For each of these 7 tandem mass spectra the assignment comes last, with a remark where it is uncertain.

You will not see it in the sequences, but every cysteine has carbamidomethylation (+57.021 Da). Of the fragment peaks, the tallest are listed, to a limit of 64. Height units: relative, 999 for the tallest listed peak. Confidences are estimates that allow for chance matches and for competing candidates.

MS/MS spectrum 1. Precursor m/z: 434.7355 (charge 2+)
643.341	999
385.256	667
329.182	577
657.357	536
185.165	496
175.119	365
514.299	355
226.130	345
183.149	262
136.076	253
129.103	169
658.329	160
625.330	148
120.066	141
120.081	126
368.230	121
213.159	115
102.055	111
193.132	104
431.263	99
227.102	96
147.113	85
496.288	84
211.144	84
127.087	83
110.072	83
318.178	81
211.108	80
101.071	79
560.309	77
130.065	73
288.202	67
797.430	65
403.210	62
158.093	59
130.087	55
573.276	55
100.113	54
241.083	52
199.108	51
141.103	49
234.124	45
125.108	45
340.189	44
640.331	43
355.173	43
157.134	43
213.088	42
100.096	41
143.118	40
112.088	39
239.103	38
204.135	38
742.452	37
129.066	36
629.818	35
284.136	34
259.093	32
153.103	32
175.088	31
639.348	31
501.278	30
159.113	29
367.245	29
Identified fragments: no ion series assigned
Peptide call: unassigned
Observed mass: 867.456 Da

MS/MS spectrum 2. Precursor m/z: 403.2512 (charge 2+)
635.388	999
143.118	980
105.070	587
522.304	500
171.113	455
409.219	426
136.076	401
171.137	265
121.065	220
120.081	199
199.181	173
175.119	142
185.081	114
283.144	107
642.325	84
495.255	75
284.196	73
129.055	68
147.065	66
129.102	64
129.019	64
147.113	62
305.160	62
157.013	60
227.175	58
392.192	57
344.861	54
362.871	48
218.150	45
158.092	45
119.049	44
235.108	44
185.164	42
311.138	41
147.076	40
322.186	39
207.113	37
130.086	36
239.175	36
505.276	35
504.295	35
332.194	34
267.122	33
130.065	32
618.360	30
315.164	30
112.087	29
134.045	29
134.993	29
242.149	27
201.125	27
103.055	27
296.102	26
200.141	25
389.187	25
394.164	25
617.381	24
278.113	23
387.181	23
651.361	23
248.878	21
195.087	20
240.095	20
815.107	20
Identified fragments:
m/z 175.119: y1
m/z 322.186: y2
m/z 409.219: y3
m/z 522.304: y4
m/z 635.388: y5
m/z 171.113: b2
m/z 284.196: b3
m/z 158.092: y1-NH3
m/z 305.160: y2-NH3
m/z 392.192: y3-NH3
m/z 504.295: y4-H2O
m/z 505.276: y4-NH3
m/z 617.381: y5-H2O
m/z 618.360: y5-NH3
m/z 143.118: a2
m/z 199.181: internal LL-CO
m/z 201.125: internal LS
m/z 207.113: internal SF-CO
m/z 227.175: internal LL
m/z 235.108: internal SF
m/z 112.087: Imm-R-NH3
m/z 120.081: Imm-F
Peptide call: AVLLSFR
Confidence: fairly confident
Not ruled out: n/a
Protein match: 2,3,4,5-tetrahydropyridine-2,6-dicarboxylate N-succinyltransferase (dapD, A0AAW9D0L3); Residues: 63-69; Observed mass: 804.488 Da; Stretches of unproven order: A1-V2

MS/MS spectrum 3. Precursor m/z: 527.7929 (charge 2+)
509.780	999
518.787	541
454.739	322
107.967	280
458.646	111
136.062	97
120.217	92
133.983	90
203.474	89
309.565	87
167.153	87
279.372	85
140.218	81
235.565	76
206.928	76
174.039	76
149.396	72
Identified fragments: no ion series assigned
Peptide call: no reliable match
Observed mass: 1053.571 Da

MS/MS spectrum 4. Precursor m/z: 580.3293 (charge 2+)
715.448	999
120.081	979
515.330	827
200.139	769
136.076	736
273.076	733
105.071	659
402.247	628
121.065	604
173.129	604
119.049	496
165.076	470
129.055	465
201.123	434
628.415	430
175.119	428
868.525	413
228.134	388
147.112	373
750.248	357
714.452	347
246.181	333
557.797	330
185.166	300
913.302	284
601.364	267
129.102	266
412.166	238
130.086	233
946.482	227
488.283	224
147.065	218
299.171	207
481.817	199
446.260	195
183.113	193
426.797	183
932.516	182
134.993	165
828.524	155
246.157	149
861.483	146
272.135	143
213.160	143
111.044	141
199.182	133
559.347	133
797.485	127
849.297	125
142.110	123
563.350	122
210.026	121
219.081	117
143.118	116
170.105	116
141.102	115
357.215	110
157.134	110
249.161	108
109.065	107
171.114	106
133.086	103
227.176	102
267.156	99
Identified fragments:
m/z 175.119: y1
m/z 246.157: y2
m/z 488.283: y4
m/z 601.364: y5
m/z 714.452: y6
m/z 861.483: y7
m/z 932.516: y8
m/z 228.134: b2
m/z 299.171: b3
m/z 797.485: y7-CH4SO
m/z 868.525: y8-CH4SO
m/z 200.139: a2
Peptide call: NLAM[Oxidation]LLLEAR
Confidence: confident
Not ruled out: n/a
Protein match: Homoprotocatechuate degradation operon regulator, HpaR (hpaR, A0AAW9CRB3); Residues: 9-18; Observed mass: 1158.644 Da; Stretches of unproven order: N1-L2, L7-E8

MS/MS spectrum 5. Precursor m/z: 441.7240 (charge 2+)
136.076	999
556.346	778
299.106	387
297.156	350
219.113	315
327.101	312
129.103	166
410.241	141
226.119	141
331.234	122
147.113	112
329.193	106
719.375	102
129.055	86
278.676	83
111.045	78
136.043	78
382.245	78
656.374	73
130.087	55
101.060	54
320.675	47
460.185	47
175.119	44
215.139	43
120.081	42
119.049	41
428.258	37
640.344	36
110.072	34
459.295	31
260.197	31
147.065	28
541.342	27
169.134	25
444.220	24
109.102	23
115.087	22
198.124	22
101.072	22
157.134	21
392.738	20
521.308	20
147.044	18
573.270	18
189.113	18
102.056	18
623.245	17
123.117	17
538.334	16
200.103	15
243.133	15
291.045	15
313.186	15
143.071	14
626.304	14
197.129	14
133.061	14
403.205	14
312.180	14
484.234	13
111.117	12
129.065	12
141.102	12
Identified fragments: no ion series assigned
Peptide call: no confident match
Observed mass: 881.433 Da

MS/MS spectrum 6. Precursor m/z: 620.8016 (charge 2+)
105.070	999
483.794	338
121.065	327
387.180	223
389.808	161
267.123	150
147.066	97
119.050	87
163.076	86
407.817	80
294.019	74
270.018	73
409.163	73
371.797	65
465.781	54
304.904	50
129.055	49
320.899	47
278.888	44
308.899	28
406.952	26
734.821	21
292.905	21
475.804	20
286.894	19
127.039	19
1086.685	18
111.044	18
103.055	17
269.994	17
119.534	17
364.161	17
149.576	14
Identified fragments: no ion series assigned
Peptide call: no reliable match
Observed mass: 1239.589 Da

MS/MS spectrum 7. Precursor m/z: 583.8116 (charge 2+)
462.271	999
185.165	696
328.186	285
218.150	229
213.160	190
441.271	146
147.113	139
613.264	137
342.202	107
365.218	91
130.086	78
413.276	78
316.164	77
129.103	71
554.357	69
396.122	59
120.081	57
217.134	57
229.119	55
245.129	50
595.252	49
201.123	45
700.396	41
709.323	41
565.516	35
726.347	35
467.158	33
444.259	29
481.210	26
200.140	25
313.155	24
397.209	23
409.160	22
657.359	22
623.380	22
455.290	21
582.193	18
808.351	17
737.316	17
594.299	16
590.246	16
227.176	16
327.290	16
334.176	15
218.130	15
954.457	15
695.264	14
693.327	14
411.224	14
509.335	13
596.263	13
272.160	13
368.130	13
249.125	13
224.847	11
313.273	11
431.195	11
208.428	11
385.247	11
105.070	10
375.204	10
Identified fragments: no ion series assigned
Peptide call: no confident match
Observed mass: 1165.609 Da

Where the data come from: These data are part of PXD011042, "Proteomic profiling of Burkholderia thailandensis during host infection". Species in the dataset: Homo sapiens and Burkholderia thailandensis. Digested with trypsin. Mass spectrometer: Q Exactive.